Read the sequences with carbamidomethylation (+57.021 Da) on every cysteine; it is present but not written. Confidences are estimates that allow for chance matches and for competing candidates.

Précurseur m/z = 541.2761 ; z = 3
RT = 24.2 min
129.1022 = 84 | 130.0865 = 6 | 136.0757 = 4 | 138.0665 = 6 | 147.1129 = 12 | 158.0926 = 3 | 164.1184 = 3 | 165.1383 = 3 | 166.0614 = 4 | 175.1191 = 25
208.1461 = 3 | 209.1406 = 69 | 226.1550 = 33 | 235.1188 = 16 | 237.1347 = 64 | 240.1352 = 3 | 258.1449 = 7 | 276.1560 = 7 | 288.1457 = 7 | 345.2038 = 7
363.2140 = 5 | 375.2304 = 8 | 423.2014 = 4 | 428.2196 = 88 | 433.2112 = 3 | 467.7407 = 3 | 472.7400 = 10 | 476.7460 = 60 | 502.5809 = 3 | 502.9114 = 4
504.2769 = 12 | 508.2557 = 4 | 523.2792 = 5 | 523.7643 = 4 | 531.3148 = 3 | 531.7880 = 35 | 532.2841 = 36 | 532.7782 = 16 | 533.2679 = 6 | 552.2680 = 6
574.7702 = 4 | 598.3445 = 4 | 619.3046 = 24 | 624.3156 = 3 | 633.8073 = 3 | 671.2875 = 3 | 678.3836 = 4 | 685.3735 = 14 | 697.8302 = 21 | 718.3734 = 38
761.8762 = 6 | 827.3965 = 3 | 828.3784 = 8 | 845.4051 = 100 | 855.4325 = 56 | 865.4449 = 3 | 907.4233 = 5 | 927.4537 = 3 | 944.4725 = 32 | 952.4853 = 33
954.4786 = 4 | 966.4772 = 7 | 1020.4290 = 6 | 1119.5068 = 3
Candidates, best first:
#1 VKGAYHCQFGVVEK (good)
Modifications: only the fixed ones; Theoretical neutral mass: 1620.8082 Da; Mass error: -1.1 ppm; Matched intensity: 18%; Backbone bonds with an ion: 11 of 13; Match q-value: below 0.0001; Protein's organism: Dicentrarchus labrax
Fragment matches: y1+ at 147.1129, y2+ at 276.1560, y3+ at 375.2304, y5+ at 531.3148, y6+ at 678.3836, y8+ at 966.4772, y9++ at 552.2680, y10++ at 633.8073, y12++ at 697.8302, y13++ at 761.8762, y13+++ at 508.2557, b10++ at 574.7702, b11++ at 624.3156, y1-H2O+ at 129.1022, y1-NH3+ at 130.0865, y2-H2O+ at 258.1449, immonium Y at 136.0757

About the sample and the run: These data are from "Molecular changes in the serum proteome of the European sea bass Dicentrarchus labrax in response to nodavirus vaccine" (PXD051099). Sample: Dicentrarchus labrax. Experimental condition: material: blood serum. The protease here was trypsin. For these measurements the instrument was Orbitrap Exploris 480.